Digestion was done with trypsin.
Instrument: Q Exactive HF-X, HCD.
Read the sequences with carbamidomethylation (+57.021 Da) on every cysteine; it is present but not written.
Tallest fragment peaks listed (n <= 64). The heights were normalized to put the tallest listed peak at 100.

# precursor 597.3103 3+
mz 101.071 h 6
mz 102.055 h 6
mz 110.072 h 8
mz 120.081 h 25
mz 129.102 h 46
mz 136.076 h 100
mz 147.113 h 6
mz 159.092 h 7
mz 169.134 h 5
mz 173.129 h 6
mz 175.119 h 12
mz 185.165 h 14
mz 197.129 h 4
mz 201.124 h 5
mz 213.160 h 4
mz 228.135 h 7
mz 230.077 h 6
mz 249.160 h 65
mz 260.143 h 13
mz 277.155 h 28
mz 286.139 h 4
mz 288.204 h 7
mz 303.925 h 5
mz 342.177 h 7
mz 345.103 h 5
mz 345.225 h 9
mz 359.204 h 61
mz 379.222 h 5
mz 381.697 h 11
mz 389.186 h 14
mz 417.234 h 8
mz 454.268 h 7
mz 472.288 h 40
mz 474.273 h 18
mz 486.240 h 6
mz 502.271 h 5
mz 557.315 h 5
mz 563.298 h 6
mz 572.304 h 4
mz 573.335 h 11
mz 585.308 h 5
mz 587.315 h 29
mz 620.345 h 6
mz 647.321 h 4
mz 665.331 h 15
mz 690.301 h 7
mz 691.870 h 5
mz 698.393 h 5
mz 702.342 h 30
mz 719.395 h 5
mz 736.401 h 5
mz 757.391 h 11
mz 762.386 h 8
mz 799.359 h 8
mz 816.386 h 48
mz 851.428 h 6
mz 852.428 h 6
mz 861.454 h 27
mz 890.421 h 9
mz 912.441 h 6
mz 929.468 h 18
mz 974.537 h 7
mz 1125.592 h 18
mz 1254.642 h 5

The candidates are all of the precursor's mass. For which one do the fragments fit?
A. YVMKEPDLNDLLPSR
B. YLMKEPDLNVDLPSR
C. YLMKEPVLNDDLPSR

(C)

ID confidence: 0.99
Fragment matches: imm. E 102.055, imm. Y 136.076, int(PV-CO) 169.134, y1 175.119, int(VL-CO) 185.165, int(PV) 197.129, int(VL) 213.160, y4-NH3^2+ 228.135, int(ND) 230.077, a2 249.160, int(MK) 260.143, b2 277.155, y3-NH3 342.177, int(NDD) 345.103, y3 359.204, b6^2+ 381.697, int(MKE) 389.186, int(KEPV) 454.268, y4 472.288, int(MKEP) 486.240, int(LMKE) 502.271, y10^2+ 563.298, y5 587.315, b5-H2O 647.321, b5 665.331, y12^2+ 691.870, y6 702.342, y13^2+ 757.391, b6 762.386, y7-NH3 799.359, y7 816.386, b7 861.454, y8-NH3 912.441, y8 929.468, b8 974.537, y10 1125.592, y11 1254.642